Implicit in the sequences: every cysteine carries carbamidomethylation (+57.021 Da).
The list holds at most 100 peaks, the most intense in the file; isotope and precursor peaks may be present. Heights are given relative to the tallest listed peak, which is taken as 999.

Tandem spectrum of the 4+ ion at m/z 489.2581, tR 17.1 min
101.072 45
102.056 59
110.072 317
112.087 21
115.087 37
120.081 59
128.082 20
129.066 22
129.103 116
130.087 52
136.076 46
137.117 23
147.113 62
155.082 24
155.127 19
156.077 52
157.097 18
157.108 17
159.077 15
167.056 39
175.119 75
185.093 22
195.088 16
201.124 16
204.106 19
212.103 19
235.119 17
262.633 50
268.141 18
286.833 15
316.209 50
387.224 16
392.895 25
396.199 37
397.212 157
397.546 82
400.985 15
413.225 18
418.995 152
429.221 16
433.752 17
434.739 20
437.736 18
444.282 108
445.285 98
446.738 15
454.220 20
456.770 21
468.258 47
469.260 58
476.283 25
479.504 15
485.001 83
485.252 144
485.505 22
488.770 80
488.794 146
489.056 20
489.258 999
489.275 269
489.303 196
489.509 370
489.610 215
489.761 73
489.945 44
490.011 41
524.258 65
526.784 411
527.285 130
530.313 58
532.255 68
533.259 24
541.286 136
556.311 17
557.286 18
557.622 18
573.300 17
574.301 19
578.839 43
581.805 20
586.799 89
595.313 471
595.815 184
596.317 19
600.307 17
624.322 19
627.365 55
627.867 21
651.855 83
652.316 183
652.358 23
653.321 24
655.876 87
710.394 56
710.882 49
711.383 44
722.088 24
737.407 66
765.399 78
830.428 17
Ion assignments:
- precursor^4+, 489.258
- y10^2+, 595.313
- y9^2+, 526.784
- precursor^4+ M+1, 489.509
- imm H, 110.072
- y10^2+ M+1, 595.815
- b5, 652.316
- y10^3+, 397.212
- precursor-17^4+ M+1, 485.252
- internal RQQQ, 541.286
- y9^2+ M+1, 527.285
- y10-17^2+, 586.799
- precursor-17^4+, 485.001
- y11^2+, 651.855
- y10^3+ M+1, 397.546
- b6, 765.399
- y1, 175.119
- precursor^4+ M+2, 489.761
- a6, 737.407
- b4, 524.258
- imm E, 102.056
- y6, 710.394
- b4^2+, 262.633
- imm Q, 101.072
- precursor^4+ M+3, 490.011
- b3, 396.199
- y4, 476.283
- b5 M+1, 653.321
- y11^2+ M+1, 652.358
- precursor-17^4+ M+2, 485.505
- imm R-17, 112.087
- y10^2+ M+2, 596.317
- a5, 624.322
- b2, 268.141
- internal RQQ, 413.225
- internal PH, 235.119
- y1-18, 157.108
- y7^2+, 433.752
- internal HG, 195.088
Leading candidate: (-17.03)-QRQQQLHGERPHLTSR (confidence 99%)
Error: -0.4 ppm | Intensity explained: 61% | Order not shown by the fragments: Q1-R2, G8-E9, P11-H12, L13-S15

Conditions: Derived from Homo sapiens. The sample: strain: HEK293; material: cells; method: SILAC labelling; fraction: 04. Digestion was done with trypsin. The spectra were recorded with HCD fragmentation.